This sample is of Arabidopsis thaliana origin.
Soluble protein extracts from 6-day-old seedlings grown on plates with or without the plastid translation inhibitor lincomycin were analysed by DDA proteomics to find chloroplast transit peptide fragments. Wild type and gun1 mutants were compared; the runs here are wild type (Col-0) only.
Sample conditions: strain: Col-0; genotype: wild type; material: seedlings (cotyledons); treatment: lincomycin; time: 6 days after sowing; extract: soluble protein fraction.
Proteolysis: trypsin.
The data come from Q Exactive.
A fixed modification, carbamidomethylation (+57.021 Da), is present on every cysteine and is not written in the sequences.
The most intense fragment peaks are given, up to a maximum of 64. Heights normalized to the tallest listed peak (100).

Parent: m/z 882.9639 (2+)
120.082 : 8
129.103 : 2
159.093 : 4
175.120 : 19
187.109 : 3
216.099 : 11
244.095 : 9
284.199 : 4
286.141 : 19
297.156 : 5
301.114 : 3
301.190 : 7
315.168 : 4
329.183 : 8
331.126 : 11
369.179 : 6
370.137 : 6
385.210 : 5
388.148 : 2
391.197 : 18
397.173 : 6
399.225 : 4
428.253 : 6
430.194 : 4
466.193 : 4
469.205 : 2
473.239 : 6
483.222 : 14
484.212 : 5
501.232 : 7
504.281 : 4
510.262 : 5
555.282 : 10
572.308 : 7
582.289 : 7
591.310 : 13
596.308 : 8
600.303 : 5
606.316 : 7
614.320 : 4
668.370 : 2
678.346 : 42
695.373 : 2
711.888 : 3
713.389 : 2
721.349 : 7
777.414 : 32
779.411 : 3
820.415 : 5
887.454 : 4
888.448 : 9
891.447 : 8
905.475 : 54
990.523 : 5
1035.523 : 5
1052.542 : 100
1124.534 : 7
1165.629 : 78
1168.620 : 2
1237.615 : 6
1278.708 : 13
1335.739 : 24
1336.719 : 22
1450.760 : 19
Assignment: VSQDGLLFQVSSISER (prob. 0.99)
Elemental formula: C76H125N21O27 | Share of listed intensity explained: 74% | Bond coverage: 13 of 15 | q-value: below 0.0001 | Measured neutral mass: 1763.913 Da | Residues whose order the peaks leave open: V1-S2, S14-E15
Peak labels:
120.082 : 8 immonium F
129.103 : 2 none
159.093 : 4 none
175.120 : 19 y1
187.109 : 3 b2
216.099 : 11 int SQ
244.095 : 9 int QD
284.199 : 4 int GLL
286.141 : 19 int DGL
297.156 : 5 b3-H2O
301.114 : 3 int QDG
301.190 : 7 none
315.168 : 4 b3
329.183 : 8 none
331.126 : 11 int SQD
369.179 : 6 none
370.137 : 6 none
385.210 : 5 none
388.148 : 2 int SQDG
391.197 : 18 y3
397.173 : 6 none
399.225 : 4 int DGLL
428.253 : 6 none
430.194 : 4 b4
466.193 : 4 none
469.205 : 2 b5-H2O
473.239 : 6 none
483.222 : 14 none
484.212 : 5 none
501.232 : 7 none
504.281 : 4 y4
510.262 : 5 none
555.282 : 10 none
572.308 : 7 a6
582.289 : 7 b6-H2O
591.310 : 13 y5
596.308 : 8 none
600.303 : 5 b6
606.316 : 7 none
614.320 : 4 none
668.370 : 2 y12^2
678.346 : 42 y6
695.373 : 2 b7-H2O
711.888 : 3 none
713.389 : 2 b7
721.349 : 7 none
777.414 : 32 y7
779.411 : 3 none
820.415 : 5 none
887.454 : 4 none
888.448 : 9 y8-NH3
891.447 : 8 none
905.475 : 54 y8
990.523 : 5 none
1035.523 : 5 y9-NH3
1052.542 : 100 y9
1124.534 : 7 none
1165.629 : 78 y10
1168.620 : 2 none
1237.615 : 6 none
1278.708 : 13 y11
1335.739 : 24 y12
1336.719 : 22 none
1450.760 : 19 y13